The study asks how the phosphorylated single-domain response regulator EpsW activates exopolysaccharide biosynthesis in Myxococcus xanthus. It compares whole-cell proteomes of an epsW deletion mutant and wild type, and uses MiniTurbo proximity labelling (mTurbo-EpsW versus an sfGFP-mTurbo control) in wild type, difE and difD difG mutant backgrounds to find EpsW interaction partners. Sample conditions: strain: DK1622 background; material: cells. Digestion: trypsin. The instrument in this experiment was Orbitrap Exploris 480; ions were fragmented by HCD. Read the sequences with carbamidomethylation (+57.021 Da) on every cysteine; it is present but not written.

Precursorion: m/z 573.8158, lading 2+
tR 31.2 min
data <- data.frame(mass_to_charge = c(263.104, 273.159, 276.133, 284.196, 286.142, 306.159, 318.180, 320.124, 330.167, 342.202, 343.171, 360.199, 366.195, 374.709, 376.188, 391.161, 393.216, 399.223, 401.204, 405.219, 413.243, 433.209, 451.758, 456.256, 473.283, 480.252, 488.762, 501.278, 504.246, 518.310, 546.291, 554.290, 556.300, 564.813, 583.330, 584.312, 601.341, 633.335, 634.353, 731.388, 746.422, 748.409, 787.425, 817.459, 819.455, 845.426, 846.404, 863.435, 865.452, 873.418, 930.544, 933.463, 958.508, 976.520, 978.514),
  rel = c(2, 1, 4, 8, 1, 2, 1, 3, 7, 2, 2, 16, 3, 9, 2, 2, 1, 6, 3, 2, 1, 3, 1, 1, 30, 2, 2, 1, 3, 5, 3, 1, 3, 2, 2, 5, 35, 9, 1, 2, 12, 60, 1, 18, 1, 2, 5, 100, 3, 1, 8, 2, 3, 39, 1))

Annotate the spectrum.
360.20,y3 +NAR
473.28,y4 +L
601.34,y5 +Q
748.41,y6 +F
374.71,y6 2+
863.44,y7 +D
976.52,y8 +L
488.76,y8 2+
284.20,b3 +GLL
399.22,b4 +D
546.29,b5 +F
343.17,y3-NH3
456.26,y4-NH3
584.31,y5-NH3
731.39,y6-NH3
366.20,y6-NH3 2+
845.43,y7-H2O
846.40,y7-NH3
958.51,y8-H2O
480.25,y8-NH3 2+
564.81,parent-H2O 2+
263.10,DF internal
276.13,FQ internal
342.20,LLD internal
376.19,LDF internal
391.16,DFQ internal
504.25,LDFQ internal

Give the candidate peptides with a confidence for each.
GLLDFQLNAR, 99%

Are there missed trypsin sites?
No, none.

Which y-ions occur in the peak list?
y3, y4, y5, y6, y7 and y8.